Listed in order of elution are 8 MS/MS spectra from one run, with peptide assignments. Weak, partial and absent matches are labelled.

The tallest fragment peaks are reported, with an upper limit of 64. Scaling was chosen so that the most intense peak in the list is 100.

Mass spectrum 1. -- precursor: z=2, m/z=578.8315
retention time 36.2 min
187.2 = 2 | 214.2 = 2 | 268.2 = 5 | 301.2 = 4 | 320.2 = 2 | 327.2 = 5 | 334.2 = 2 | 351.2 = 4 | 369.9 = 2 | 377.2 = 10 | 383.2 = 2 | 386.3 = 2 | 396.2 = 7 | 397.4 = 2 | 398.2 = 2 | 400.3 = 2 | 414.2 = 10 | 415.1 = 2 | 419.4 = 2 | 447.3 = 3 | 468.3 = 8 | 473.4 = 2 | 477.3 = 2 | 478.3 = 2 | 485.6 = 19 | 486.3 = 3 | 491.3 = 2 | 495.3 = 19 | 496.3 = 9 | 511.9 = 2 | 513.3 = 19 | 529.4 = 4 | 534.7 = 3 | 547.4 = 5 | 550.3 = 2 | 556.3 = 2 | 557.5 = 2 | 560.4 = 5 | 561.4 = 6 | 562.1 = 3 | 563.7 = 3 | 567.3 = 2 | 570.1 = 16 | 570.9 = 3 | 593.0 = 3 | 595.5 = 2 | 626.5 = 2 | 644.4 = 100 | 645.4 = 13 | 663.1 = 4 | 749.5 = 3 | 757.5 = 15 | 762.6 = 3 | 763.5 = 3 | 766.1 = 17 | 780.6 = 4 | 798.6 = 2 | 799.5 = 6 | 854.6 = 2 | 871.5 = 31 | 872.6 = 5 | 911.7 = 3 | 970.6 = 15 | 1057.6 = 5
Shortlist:
  VSVNLPGITEK - almost certain
Modified residues: none | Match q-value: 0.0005 | Source protein: Pyruvate kinase (pyk, P80885) | Neutral mass: 1155.648 Da | Cleavage: one end was not made by the enzyme | Stretches of unproven order: G7-I8, T9-K11
Matched peaks: 644.4 = y6, 871.5 = y8, 513.3 = b5, 485.6 = y9++, 495.3 = b5-H2O, 570.1 = precursor-H2O++, 757.5 = y7, 970.6 = y9, 645.4 = y6 isotope, 377.2 = y3, 268.2 = b3-H2O, 1057.6 = y10, 547.4 = y5, 872.6 = y8 isotope, 780.6 = b8, 763.5 = b8-NH3, 473.4 = y4-NH3, 400.3 = b4, 383.2 = b4-NH3, 187.2 = b2

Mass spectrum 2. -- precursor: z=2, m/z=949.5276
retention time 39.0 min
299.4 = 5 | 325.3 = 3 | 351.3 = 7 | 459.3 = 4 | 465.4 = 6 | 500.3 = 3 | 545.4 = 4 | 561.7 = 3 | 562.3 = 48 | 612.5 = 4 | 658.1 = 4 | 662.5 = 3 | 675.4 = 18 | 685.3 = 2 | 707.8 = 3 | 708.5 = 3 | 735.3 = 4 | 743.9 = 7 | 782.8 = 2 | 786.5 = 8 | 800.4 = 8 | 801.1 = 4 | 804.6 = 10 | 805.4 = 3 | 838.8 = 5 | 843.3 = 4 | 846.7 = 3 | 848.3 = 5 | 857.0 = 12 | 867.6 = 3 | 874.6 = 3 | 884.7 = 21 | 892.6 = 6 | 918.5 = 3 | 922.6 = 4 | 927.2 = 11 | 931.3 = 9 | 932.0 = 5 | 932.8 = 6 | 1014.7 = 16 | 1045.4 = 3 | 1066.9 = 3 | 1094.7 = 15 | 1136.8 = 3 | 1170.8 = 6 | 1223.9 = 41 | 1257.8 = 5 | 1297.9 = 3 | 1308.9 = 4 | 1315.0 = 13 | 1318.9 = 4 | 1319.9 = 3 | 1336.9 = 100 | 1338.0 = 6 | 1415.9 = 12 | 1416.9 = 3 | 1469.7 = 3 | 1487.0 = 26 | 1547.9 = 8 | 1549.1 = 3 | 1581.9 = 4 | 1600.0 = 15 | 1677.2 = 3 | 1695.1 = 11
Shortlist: no confident match
Neutral mass: 1897.041 Da

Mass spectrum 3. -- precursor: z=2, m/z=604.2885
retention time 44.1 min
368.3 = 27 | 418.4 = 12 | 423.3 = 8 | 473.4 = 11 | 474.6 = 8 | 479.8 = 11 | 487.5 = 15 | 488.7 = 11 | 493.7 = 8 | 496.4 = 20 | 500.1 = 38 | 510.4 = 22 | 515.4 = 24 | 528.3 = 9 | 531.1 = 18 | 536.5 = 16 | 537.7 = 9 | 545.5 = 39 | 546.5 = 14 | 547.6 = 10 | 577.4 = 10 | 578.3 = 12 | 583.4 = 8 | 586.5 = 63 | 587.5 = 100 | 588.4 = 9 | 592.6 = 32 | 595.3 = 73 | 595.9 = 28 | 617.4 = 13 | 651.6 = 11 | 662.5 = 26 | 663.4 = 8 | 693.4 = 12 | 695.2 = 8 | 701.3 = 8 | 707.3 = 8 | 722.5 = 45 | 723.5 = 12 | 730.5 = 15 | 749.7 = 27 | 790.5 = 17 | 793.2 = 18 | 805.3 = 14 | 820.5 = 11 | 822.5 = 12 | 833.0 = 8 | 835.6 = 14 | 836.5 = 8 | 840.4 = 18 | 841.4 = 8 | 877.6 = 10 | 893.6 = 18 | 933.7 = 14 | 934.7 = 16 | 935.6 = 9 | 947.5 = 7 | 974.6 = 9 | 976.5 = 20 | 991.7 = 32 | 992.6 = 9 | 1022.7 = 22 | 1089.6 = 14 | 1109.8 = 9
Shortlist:
  DTGGSQFFIVH - almost certain
Modified residues: none | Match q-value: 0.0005 | Source protein: Peptidyl-prolyl cis-trans isomerase B (ppiB, P35137) | Neutral mass: 1206.562 Da | Cleavage: one end was not made by the enzyme | Stretches of unproven order: D1-T2, I9-H11
Matched peaks: 595.3 = precursor-H2O++, 991.7 = y9, 368.3 = y3, 662.5 = y5, 515.4 = y4, 496.4 = y9++, 840.4 = b8, 790.5 = y6, 934.7 = y8, 693.4 = b7, 822.5 = b8-H2O, 418.4 = b5, 877.6 = y7, 528.3 = b6-H2O, 992.6 = y9 isotope, 974.6 = y9-NH3, 663.4 = y5 isotope, 841.4 = b8 isotope

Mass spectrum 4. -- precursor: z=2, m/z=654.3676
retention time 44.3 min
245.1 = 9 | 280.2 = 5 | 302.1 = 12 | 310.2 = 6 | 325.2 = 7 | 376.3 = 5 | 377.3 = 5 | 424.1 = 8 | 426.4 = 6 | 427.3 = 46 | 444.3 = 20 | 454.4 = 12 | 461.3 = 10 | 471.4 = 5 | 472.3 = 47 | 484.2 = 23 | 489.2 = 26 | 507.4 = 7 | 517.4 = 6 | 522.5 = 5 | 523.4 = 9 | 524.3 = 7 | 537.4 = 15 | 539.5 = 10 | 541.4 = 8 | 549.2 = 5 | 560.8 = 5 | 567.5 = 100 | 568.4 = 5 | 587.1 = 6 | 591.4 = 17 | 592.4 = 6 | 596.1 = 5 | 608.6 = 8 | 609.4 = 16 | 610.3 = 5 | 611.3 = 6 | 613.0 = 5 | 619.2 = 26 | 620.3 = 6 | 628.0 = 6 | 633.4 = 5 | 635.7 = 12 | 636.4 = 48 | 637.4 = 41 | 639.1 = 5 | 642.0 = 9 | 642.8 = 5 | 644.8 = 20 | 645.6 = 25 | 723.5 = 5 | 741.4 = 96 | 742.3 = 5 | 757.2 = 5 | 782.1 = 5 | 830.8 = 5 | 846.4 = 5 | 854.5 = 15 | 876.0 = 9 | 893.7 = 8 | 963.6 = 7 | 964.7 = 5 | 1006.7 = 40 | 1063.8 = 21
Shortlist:
  RIALLPGDGIGPE - almost certain
Modified residues: none | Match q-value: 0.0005 | Source protein: 3-isopropylmalate dehydrogenase (leuB, P05645) | Neutral mass: 1306.721 Da | Cleavage: one end was not made by the enzyme | Stretches of unproven order: R1-L4, P6-D8, G9-I10, P12-E13
Matched peaks: 567.5 = b5, 741.4 = y8, 472.3 = y5, 1006.7 = b10, 645.6 = precursor-H2O++, 1063.8 = b11, 854.5 = y9, 454.4 = b4, 302.1 = y3, 539.5 = a5, 245.1 = y2, 426.4 = a4, 568.4 = b5 isotope, 742.3 = y8 isotope

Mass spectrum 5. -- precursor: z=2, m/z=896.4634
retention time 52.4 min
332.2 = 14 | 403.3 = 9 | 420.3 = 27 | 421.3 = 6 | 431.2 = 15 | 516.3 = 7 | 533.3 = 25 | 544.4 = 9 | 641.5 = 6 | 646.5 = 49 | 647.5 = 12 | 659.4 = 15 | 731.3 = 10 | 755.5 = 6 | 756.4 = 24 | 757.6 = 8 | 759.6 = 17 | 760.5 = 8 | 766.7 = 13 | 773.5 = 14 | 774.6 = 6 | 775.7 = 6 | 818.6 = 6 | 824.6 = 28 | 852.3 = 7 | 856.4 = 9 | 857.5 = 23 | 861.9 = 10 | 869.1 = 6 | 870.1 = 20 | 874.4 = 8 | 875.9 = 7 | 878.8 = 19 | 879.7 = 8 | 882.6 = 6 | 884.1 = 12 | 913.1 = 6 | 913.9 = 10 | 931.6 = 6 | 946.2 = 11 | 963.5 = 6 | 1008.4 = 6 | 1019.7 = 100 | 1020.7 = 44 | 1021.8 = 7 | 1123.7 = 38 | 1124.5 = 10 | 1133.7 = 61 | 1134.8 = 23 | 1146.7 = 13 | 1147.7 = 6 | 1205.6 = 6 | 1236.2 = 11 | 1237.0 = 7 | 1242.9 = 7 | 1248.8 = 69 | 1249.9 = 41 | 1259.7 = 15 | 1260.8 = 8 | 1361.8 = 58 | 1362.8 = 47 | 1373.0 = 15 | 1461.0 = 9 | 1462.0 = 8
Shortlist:
  MEAVLDNPYILITD(cam)K - more likely than not
Neutral mass: 1790.912 Da
Matched peaks: 1019.7 = y8, 1248.8 = y10, 1133.7 = y9, 1361.8 = y11, 646.5 = y5, 1362.8 = y11 isotope, 1020.7 = y8 isotope, 1249.9 = y10 isotope, 420.3 = y3, 533.3 = y4, 756.4 = b7-NH3, 1134.8 = y9 isotope, 759.6 = y6, 1259.7 = b11, 659.4 = b6, 431.2 = b4, 332.2 = b3, 773.5 = b7, 766.7 = y13++, 1146.7 = b10, 647.5 = y5 isotope, 731.3 = y12++, 1461.0 = y12, 403.3 = a4 or y3-NH3, 544.4 = b5, 1462.0 = y12 isotope, 1260.8 = b11 isotope, 760.5 = y6 isotope, 755.5 = b7-H2O, 641.5 = b6-H2O, 421.3 = y3 isotope, 1147.7 = b10 isotope, 774.6 = b7 isotope

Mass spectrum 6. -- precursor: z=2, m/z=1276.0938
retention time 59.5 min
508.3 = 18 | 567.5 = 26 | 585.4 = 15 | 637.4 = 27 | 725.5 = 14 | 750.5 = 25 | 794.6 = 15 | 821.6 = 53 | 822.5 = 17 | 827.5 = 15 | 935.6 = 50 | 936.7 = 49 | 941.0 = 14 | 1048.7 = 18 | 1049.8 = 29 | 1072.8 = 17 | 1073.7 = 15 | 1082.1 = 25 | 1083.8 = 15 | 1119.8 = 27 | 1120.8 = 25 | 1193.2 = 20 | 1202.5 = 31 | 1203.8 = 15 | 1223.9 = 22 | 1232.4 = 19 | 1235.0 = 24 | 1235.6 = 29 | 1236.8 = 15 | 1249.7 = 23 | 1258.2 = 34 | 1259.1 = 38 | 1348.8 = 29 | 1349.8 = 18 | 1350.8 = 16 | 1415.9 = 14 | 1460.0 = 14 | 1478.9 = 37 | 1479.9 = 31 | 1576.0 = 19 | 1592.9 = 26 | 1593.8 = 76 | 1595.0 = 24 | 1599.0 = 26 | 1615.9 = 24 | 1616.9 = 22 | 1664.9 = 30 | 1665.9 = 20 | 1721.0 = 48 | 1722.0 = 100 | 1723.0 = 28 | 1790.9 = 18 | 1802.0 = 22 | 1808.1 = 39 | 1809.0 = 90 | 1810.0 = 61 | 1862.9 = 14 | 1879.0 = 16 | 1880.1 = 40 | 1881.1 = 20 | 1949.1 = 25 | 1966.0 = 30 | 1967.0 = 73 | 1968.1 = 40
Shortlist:
  GAEITISASGADENDALN(deam)ALEETMK - about even
  GAEITISASGADEN(deam)DALNALEETMK - about even
Localization is not certain.
Source protein: Phosphocarrier protein HPr (ptsH, P08877) | Neutral mass: 2550.173 Da
Matched peaks (top candidate): 1722.0 = y16, 1809.0 = y17, 1593.8 = y14, 1967.0 = y19, 1810.0 = y17 isotope, 821.6 = y7, 1880.1 = y18, 1968.1 = y19 isotope, 1478.9 = y13, 1479.9 = y13 isotope, 1664.9 = y15, 1049.8 = y9, 1235.6 = y11, 1723.0 = y16 isotope, 637.4 = y5, 567.5 = b6-H2O, 1599.0 = b17-NH3, 1949.1 = y19-H2O, 750.5 = y6, 1595.0 = y14 isotope, 1615.9 = b17, 1616.9 = b17 isotope, 1802.0 = b19, 1665.9 = y15 isotope, 1881.1 = y18 isotope, 1790.9 = y17-H2O, 508.3 = y4, 822.5 = y7 isotope, 585.4 = b6, 1236.8 = y11 isotope, 725.5 = b8-H2O, 1862.9 = y18-NH3

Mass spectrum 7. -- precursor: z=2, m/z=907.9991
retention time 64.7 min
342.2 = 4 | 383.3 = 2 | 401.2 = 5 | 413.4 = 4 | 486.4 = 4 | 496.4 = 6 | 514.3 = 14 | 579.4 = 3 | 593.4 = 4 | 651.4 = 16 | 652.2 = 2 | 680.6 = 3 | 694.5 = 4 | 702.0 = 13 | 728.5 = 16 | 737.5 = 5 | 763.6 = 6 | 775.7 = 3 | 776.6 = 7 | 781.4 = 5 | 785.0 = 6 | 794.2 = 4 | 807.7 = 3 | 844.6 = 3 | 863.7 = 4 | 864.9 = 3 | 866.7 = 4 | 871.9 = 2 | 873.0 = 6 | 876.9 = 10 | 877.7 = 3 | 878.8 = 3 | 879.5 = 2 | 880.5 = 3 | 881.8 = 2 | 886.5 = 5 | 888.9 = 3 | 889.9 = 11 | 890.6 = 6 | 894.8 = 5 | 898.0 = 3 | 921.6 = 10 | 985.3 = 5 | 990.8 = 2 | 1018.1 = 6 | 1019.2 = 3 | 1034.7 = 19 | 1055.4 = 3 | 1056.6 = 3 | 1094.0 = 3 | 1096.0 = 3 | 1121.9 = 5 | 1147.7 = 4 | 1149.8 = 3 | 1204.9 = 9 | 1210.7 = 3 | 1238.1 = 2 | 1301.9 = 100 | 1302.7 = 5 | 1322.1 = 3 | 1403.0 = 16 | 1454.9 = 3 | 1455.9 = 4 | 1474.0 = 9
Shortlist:
  DLIATPGLINLDFADVK - almost certain
Modified residues: none | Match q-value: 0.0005 | Source protein: Cell division protein FtsZ (ftsZ, P17865) | Neutral mass: 1813.984 Da | Cleavage: one end was not made by the enzyme | Stretches of unproven order: D1-L2, F13-A14, D15-K17
Matched peaks: 1301.9 = y12, 1034.7 = y9, 651.4 = y12++ or b7-NH3, 728.5 = y14-H2O++, 1403.0 = y13, 514.3 = b5, 702.0 = y13++, 921.6 = y8, 876.9 = b9-H2O, 1204.9 = y11, 1474.0 = y14, 763.6 = b8-H2O, 496.4 = b5-H2O, 894.8 = b9, 1302.7 = y12 isotope, 1121.9 = b11, 694.5 = y6, 342.2 = b3, 486.4 = a5, 593.4 = b6-H2O, 413.4 = b4, 1455.9 = y14-H2O, 794.2 = y15++, 866.7 = a9, 1147.7 = y10, 807.7 = y7, 579.4 = y5, 877.7 = b9-H2O isotope, 1454.9 = b14, 990.8 = b10-H2O

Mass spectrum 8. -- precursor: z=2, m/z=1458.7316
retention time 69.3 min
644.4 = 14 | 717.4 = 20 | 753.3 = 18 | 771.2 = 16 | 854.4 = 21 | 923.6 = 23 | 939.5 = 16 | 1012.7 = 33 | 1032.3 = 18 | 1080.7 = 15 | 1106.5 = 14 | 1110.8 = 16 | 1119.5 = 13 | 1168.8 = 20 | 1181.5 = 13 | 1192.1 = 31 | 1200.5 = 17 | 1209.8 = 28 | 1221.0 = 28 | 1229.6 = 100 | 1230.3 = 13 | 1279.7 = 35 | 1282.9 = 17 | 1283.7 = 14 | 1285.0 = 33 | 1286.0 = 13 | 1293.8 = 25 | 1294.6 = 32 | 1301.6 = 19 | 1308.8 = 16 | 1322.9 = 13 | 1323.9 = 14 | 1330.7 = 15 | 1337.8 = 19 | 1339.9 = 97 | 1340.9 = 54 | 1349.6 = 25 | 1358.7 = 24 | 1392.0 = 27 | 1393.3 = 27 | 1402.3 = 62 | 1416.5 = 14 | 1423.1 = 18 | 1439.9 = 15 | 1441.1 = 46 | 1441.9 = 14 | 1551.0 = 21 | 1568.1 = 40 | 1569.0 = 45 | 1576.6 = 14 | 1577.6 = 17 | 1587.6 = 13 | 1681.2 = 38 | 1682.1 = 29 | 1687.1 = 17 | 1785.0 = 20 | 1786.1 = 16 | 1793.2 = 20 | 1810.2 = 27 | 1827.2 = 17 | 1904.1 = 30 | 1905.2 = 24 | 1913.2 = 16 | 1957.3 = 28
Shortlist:
  SLEEGQEVSFEIVEGN(deam)RGPQASNVVKL - less likely
  SLEEGQ(deam)EVSFEIVEGNRGPQASNVVKL - less likely
  SLEEGQEVSFEIVEGNRGPQASN(deam)VVKL - less likely
  SLEEGQEVSFEIVEGNRGPQ(deam)ASNVVKL - less likely
Localization is not certain.
Source protein: Cold shock protein CspD (cspD, P51777) | Neutral mass: 2915.449 Da
Matched peaks (top candidate): 1340.9 = y13, 1569.0 = y15, 1279.7 = b24++, 1012.7 = y10, 1294.6 = y24++, 1551.0 = y15-H2O, 1793.2 = y17-H2O, 1168.8 = y11, 1330.7 = b12-H2O, 1106.5 = b10, 644.4 = b6, 1323.9 = y13-NH3, 1322.9 = y13-H2O

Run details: Sample source (organism): Bacillus subtilis subsp. subtilis str. 168. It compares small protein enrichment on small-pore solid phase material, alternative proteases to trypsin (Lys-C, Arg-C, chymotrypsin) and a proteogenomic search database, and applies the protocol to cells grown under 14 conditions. Conditions of this sample: strain: 168 trp+; material: cells (intracellular proteins); extract: Lys-C digest; method: LTQ Orbitrap Elite, CID. The protease here was trypsin. For these spectra the fragmentation method was CID. Fragment m/z values are accurate only to about 0.5.